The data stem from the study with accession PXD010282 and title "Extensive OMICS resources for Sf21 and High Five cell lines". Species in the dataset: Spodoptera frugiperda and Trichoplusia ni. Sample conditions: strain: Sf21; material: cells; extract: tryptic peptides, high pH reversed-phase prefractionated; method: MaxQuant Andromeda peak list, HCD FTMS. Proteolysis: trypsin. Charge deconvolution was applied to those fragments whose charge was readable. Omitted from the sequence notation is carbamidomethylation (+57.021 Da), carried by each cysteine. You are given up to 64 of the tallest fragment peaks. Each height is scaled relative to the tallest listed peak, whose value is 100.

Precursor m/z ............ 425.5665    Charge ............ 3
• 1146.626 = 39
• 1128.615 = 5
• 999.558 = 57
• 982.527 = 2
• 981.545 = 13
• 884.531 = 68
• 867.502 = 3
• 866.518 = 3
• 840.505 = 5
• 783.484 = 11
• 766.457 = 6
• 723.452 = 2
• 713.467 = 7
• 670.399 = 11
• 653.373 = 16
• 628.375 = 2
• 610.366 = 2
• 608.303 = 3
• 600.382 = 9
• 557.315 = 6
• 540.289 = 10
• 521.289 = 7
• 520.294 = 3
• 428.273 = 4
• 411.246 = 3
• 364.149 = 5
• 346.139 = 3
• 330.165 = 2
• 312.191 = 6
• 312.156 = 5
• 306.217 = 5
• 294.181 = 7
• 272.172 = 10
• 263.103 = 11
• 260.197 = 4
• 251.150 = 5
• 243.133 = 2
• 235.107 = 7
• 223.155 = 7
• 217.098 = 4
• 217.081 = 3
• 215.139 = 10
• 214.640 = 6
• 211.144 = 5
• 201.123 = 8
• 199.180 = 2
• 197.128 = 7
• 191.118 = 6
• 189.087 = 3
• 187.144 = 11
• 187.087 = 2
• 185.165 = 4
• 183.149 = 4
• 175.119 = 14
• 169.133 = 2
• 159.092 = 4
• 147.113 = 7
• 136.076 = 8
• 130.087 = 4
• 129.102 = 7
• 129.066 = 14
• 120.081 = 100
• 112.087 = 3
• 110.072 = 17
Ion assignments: 175.119 (y1 +R) | 272.172 (y2 +P) | 428.273 (y3 +R) | 214.640 (y3^2) | 557.315 (y4 +E) | 670.399 (y5 +L) | 783.484 (y6 +L) | 884.531 (y7 +T) | 999.558 (y8 +D) | 1146.626 (y9 +F) | 129.066 (b2 +GA) | 411.246 (y3-17) | 540.289 (y4-17) | 653.373 (y5-17) | 766.457 (y6-17) | 866.518 (y7-18) | 867.502 (y7-17) | 981.545 (y8-18) | 982.527 (y8-17) | 1128.615 (y9-18) | 187.144 (internal TL-28) | 189.087 (internal DT-28) | 197.128 (internal TL-18) | 215.139 (internal TL) | 217.081 (internal DT) | 235.107 (internal FD-28) | 243.133 (internal LE) | 263.103 (internal FD) | 312.156 (internal DTL-18) | 330.165 (internal DTL) | 346.139 (internal FDT-18) | 364.149 (internal FDT) | 112.087 (imm. R-17) | 120.081 (imm. F)
Leading candidate: GAFDTLLERPR
Estimated confidence: confident
Theoretical neutral mass: 1273.6779 Da
Precursor error: -0.2 ppm
Matched intensity: 75%
Bond coverage: 9 of 10
Neutral mass: 1273.678 Da
Order not fixed by the main ion series: G1-A2